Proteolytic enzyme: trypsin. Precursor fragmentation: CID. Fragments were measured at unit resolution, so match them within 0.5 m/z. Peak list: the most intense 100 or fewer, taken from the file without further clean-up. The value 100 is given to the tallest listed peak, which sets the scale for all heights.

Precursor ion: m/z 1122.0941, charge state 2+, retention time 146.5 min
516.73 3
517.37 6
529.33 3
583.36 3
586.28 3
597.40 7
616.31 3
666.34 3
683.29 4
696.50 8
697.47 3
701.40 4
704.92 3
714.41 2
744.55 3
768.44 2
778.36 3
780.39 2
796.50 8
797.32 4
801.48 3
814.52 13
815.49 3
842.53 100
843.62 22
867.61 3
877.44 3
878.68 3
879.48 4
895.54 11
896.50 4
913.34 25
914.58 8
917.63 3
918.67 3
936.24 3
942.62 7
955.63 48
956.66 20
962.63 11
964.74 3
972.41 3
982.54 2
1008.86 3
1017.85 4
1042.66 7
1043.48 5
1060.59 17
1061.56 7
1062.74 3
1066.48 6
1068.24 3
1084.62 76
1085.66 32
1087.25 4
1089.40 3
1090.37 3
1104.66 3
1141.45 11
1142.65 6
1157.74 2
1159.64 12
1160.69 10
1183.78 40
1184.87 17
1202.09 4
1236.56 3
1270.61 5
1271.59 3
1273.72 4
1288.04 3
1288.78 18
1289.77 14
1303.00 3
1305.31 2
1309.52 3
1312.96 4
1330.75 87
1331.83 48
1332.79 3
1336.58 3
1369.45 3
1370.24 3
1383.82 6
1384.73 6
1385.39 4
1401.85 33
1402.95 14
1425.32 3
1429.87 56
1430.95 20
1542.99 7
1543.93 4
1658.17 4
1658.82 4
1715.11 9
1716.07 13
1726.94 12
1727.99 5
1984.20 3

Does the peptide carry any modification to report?
No.

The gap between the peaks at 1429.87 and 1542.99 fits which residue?
Gap 113.12: leucine or isoleucine (L/I), residue mass 113.08.

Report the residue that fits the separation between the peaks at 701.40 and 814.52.
The match is leucine or isoleucine (L/I): gap 113.12, residue mass 113.08.

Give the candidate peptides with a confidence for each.
  AQSELGDIVFVELPEVGAEIK 99%

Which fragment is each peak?
517.37: y(5)
616.31: y(6) +V
842.53: y(8) +PE
955.63: y(9) +L
1084.62: y(10) +E
1183.78: y(11) +V
1330.75: y(12) +F
1429.87: y(13) +V
1542.99: y(14) +I
1715.11: y(16) +GD
529.33: b(5)
586.28: b(6) +G
701.40: b(7) +D
814.52: b(8) +I
913.34: b(9) +V
1060.59: b(10) +F
1159.64: b(11) +V
1288.78: b(12) +E
1401.85: b(13) +L
1726.94: b(16) +PEV
1984.20: b(19) +GAE
683.29: b(7)-H2O
796.50: b(8)-H2O
895.54: b(9)-H2O
1042.66: b(10)-H2O
1270.61: b(12)-H2O
1383.82: b(13)-H2O
797.32: b(8)-H2O+i
815.49: b(8)+i
843.62: y(8)+i
956.66: y(9)+i
1061.56: b(10)+i
1085.66: y(10)+i
1160.69: b(11)+i
1184.87: y(11)+i
1289.77: b(12)+i
1331.83: y(12)+i
1402.95: b(13)+i
1430.95: y(13)+i
1543.93: y(14)+i
1727.99: b(16)+i

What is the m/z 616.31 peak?
Assignment for m/z 616.31: y(6), i.e. the last 6 residues (VGAEIK), charge 1+.

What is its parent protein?
Glycine cleavage system H protein (gcvH, O32174), residues 31 to 51.

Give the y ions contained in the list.
y5, y6, y8, y9, y10, y11, y12, y13, y14 and y16.

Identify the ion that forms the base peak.
m/z 842.53 corresponds to y(8), i.e. the last 8 residues (PEVGAEIK), charge 1+.